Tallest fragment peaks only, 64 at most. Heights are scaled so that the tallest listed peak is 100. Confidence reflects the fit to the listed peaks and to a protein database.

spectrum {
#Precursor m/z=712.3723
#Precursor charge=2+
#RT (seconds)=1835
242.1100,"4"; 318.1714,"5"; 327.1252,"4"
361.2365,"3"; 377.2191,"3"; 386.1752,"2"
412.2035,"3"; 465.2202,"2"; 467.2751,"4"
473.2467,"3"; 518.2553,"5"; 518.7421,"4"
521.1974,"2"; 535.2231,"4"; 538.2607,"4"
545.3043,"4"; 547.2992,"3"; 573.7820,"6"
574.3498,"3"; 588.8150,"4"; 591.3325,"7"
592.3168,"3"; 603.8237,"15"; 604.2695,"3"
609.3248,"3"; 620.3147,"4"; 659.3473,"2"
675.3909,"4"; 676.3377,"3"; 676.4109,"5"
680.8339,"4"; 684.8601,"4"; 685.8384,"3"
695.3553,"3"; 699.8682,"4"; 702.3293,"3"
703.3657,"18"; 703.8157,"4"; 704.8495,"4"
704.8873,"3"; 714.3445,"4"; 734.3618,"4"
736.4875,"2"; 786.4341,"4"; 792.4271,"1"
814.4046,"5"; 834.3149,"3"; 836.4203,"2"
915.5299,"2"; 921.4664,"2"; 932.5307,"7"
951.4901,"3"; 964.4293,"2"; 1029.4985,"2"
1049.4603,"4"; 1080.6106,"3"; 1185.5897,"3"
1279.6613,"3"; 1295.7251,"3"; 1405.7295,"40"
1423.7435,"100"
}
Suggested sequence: QDTFKETNVTLK
Certainty: highly likely, 90%
Other possibilities: n/a
Modified residues: none
Elemental formula: C62H102N16O22
Share of listed intensity explained: 12%
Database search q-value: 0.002
Species: Flavobacterium johnsoniae
Observed mass: 1422.730 Da
Identified fragments: b3-H2O 327.13 | y3 361.24 | y5 574.35 | y6 675.39 | p-H2O++ 703.37 | y7-H2O 786.43 | y8 932.53 | b8 964.43

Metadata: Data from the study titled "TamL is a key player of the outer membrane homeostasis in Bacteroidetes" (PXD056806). The sample is from Flavobacterium johnsoniae. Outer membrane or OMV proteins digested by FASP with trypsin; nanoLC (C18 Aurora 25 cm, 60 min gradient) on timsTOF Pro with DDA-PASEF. Recorded for this sample: medium: CYE medium. The protease used was trypsin. For these measurements the instrument was timsTOF Pro.